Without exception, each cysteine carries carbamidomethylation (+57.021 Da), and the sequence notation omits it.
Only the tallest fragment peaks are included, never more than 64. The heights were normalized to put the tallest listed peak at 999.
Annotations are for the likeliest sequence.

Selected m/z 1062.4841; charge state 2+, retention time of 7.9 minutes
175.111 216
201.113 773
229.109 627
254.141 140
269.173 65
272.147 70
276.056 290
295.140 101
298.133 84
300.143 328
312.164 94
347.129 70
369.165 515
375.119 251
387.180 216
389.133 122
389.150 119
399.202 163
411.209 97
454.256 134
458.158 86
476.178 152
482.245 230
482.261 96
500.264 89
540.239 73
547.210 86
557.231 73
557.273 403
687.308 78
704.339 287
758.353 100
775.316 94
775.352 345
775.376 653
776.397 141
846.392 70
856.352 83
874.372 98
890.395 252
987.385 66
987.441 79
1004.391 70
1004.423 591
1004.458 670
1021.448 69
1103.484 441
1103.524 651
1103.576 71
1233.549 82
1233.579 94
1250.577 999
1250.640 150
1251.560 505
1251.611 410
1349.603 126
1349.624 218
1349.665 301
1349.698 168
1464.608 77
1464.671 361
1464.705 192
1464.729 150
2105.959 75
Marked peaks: 399.20 = y3 +SHR; 557.27 = y5 +GT; 704.34 = y6 +F; 775.38 = y7 +A; 890.40 = y8 +D; 1004.46 = y9 +N; 1103.52 = y10 +V; 1250.58 = y11 +F; 1349.67 = y12 +V; 1464.67 = y13 +D; 387.18 = b4; 500.26 = b5 +L; 775.32 = b7 +CD; 874.37 = b8 +V; 1021.45 = b9 +F; 1349.60 = b12 +VND; 482.25 = y4-H2O; 540.24 = y5-NH3; 687.31 = y6-NH3; 758.35 = y7-NH3; 987.44 = y9-NH3; 1233.58 = y11-NH3; 482.26 = b5-H2O; 846.39 = a8; 476.18 = int(SLCD)
Candidate: DLASLCDVFVNDAFGTSHR
Match confidence: very high, 99%
Formula: C91H138N26O31S | Monoisotopic mass: 2122.9742 Da | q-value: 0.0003 | Stretches of unproven order: D1-S4, G15-T16, S17-R19

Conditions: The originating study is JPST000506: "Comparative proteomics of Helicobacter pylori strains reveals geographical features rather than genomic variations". Sample conditions: organism: Helicobacter pylori. Proteins were cut into peptides with trypsin.